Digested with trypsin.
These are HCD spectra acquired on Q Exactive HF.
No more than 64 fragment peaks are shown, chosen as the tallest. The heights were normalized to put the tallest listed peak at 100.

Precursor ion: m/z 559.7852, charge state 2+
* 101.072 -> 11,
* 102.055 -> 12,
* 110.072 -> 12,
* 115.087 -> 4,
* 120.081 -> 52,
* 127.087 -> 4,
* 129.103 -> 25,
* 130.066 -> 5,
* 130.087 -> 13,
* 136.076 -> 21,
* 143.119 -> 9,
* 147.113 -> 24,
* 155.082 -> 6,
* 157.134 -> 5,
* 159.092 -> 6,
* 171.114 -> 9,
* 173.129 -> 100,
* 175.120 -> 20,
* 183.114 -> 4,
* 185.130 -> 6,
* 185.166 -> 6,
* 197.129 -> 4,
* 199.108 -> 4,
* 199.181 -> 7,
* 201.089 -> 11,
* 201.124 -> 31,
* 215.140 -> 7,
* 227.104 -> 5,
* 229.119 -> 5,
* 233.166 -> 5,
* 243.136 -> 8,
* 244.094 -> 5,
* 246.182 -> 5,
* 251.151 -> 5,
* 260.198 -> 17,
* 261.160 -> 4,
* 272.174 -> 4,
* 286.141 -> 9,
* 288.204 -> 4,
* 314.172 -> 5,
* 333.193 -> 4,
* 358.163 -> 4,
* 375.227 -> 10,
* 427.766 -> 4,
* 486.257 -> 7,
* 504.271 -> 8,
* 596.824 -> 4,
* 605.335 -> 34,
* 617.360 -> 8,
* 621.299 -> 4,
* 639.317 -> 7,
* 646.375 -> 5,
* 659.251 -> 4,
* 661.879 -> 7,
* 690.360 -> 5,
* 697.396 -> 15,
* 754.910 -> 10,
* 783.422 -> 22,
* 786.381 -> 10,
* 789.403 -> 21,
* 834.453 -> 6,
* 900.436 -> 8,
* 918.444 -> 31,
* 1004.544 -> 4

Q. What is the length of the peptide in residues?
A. The peptide is 10 residues long.

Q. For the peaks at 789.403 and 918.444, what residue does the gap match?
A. With a residue mass of 129.043, glutamate (E) matches the gap of 129.041.

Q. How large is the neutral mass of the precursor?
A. From (m/z − 1.00728) × 2 we get 1117.556 Da.

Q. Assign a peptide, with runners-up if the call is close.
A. SLEGDLEDLK
Posterior probability: 0.99
Next best: none in contention

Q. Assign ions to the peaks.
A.
- 102.06: imm(E)
- 129.10: y1-18
- 130.09: y1-17
- 147.11: y1
- 173.13: a2
- 183.11: b2-18
- 201.12: b2
- 260.20: y2
- 286.14: int(GDL)
- 358.16: int(DLE)
- 375.23: y3
- 486.26: y4-18
- 504.27: y4
- 789.40: y7
- 900.44: y8-18
- 918.44: y8

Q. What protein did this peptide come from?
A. Lamin-B1 (LMNB1, P20700), residues 158 to 167.

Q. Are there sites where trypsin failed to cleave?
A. No site was missed.

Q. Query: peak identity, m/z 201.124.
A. Peak m/z 201.124 -> b2: the first 2 residues (SL), charge 1+.